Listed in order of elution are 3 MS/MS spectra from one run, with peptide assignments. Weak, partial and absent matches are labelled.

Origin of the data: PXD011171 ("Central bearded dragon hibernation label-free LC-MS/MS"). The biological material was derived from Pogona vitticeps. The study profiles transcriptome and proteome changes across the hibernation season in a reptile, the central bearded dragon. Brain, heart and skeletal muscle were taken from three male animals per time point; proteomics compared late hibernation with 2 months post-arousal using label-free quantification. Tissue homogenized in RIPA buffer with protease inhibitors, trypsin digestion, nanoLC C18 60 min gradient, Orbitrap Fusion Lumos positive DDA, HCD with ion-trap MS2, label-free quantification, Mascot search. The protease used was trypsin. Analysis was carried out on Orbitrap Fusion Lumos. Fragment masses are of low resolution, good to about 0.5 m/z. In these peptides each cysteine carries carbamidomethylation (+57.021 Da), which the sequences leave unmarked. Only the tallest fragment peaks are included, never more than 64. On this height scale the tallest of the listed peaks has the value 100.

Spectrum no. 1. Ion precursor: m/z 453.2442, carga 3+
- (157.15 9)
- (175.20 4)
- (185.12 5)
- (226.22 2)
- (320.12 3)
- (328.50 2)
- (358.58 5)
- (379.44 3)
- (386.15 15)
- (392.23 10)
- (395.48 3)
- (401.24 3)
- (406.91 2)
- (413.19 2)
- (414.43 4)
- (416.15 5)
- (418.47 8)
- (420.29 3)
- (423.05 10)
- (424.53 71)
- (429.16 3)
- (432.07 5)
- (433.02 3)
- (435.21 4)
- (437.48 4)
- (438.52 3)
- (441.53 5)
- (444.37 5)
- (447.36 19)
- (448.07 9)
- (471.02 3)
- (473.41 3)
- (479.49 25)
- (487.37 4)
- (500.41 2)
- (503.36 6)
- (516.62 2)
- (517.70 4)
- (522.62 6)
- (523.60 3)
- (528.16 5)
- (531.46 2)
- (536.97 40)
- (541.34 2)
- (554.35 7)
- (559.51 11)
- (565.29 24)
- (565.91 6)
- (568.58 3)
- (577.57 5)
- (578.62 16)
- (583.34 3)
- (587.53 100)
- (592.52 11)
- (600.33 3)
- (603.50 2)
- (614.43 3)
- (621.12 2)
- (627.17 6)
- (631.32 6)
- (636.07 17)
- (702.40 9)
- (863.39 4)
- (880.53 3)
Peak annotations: y1 +R at 175.20 | y7++ at 423.05 | y8++ +I at 479.49 | y9++ +D at 536.97 | y10++ +T at 587.53 | y10+++ at 392.23 | y11++ +P at 636.07 | y11+++ at 424.53 | b2 +SP at 185.12 | b4 +TD at 401.24 | b11++ at 592.52 | a2 or y1-H2O at 157.15 | y10-H2O++ or y10-NH3++ at 578.62 | precursor-H2O+++ at 447.36
Matches:
1. SPTDIKSRNSPR - very high
PTMs: none | Elemental formula: C55H96N20O20 | Calculated mass: 1356.7110 Da | Matched intensity: 59% | Cleavages seen: 6 of 11 | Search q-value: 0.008 | Precursor neutral mass: 1356.711 Da

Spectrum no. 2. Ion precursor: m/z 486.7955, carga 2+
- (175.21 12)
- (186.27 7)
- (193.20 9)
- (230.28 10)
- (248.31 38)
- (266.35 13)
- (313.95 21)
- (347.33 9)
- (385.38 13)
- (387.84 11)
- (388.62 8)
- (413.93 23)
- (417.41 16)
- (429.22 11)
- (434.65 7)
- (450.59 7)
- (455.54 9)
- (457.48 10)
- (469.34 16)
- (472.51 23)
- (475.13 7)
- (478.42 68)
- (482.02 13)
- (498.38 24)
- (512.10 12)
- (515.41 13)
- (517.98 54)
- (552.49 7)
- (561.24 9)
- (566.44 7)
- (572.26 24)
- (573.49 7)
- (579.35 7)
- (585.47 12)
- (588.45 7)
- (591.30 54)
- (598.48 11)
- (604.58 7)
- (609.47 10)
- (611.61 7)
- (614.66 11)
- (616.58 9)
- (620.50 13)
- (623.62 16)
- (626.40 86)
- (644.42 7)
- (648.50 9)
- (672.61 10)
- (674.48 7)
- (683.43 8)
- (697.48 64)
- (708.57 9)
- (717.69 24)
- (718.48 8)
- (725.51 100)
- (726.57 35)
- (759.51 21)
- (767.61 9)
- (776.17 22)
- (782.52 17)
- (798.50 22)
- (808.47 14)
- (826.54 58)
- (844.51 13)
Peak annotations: y2 +TK at 248.31 | y3 +V at 347.33 | y5 +IQ at 588.45 | b3 +RVE at 385.38 | b4 +I at 498.38 | b5 +Q at 626.40 | b6 +V at 725.51 | b7 +T at 826.54 | b5-NH3 at 609.47 | b7-H2O at 808.47 | a5 at 598.48 | y7-H2O or a7 at 798.50 | b6 iso1 at 726.57
Matches:
1. RVEIQVTK - high
PTMs: none | Elemental formula: C42H77N13O13 | Calculated mass: 971.5764 Da | Matched intensity: 35% | Cleavages seen: 5 of 7 | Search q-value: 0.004 | Precursor neutral mass: 971.576 Da

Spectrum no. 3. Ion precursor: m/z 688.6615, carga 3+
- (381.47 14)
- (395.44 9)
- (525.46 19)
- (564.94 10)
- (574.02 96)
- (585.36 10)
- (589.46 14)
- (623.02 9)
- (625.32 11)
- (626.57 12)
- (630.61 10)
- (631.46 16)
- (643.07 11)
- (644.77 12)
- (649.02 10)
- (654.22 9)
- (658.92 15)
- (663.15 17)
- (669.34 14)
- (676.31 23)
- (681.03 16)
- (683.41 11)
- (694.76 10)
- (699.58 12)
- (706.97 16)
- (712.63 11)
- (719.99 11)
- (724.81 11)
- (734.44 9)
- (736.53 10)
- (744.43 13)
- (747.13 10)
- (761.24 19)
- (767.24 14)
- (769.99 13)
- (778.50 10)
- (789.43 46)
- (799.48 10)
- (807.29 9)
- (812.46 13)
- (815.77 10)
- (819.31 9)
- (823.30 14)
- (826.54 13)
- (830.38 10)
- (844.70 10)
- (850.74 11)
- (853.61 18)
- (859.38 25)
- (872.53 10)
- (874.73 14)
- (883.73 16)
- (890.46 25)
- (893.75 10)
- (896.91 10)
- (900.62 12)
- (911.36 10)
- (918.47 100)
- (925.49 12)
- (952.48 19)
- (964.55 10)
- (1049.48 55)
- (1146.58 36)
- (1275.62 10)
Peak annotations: none made
Matches: none found
Precursor neutral mass: 2062.963 Da